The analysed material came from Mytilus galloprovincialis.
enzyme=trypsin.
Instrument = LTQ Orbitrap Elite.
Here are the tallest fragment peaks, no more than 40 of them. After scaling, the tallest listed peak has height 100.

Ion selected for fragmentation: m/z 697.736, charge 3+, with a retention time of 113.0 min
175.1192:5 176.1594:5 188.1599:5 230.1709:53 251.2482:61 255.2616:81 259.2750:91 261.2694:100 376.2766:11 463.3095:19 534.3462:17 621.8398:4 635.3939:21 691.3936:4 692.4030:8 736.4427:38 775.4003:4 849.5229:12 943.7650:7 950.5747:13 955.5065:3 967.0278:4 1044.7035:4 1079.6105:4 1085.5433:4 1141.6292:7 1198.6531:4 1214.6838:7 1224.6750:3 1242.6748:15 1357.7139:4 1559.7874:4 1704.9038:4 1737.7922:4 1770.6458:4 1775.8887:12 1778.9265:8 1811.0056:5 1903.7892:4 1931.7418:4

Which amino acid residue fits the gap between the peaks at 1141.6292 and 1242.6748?
The gap equals 101.0456 and corresponds to threonine (T), which has a residue mass of 101.0477.

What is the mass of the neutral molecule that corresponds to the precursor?
Using (m/z − 1.00728) × 3, the mass is 2090.186 Da.

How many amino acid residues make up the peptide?
Peptide length = 12 residues.

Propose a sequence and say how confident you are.
1. (tmt)-FK(tmt)DYETITTASK(tmt) 0.99

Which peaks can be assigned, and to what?
- 376.28: y1
- 463.31: y2
- 534.35: y3
- 635.39: y4
- 736.44: y5
- 950.57: y7
- 1079.61: y8
- 1357.71: y10
- 849.52: b3
- 1141.63: b5
- 1242.67: b6
- 621.84: b6^2+
- 1224.68: b6-H2O
- 1214.68: a6
- 230.17: intact tag

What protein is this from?
Lamin-B receptor (MGAL_10B054369, A0A8B6E3K1), residues 281 to 292.

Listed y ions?
y1, y2, y3, y4, y5, y7, y8 and y10.